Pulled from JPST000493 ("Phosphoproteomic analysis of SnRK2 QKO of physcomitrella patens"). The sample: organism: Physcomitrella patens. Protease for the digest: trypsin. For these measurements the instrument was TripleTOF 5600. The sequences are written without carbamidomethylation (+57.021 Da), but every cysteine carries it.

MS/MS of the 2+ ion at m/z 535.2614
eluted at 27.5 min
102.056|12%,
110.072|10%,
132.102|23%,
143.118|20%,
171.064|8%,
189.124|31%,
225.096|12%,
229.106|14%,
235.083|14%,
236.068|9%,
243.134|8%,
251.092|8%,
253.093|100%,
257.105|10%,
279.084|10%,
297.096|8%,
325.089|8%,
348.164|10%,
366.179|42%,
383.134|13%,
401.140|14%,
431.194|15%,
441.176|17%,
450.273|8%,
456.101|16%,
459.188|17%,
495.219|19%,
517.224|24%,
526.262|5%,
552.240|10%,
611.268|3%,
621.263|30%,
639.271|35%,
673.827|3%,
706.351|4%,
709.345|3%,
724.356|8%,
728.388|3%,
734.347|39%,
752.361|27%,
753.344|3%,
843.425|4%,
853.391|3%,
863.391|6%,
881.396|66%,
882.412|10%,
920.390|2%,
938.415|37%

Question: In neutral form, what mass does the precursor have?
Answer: Result 1068.508 Da; calc: (m/z − 1.00728) × 2.

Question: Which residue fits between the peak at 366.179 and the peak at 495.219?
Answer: gap=129.040; residue=glutamate (E); residue mass=129.043

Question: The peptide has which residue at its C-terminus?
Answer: Leucine or isoleucine (L/I).

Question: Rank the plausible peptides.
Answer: DHIEGSLEGL (99%)

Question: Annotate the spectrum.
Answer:
253.093	b_2
881.396	b_8
366.179	b_3
734.347	b_7-H2O
938.415	b_9
639.271	b_6
189.124	y_2
621.263	b_6-H2O
752.361	b_7
132.102	y_1
495.219	b_4
235.083	b_2-H2O
225.096	a_2
102.056	immonium E
348.164	b_3-H2O
552.240	b_5
110.072	immonium H
724.356	a_7
243.134	internal IE
863.391	b_8-H2O
526.262	parent-H2O^2+

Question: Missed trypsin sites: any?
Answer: No missed cleavages.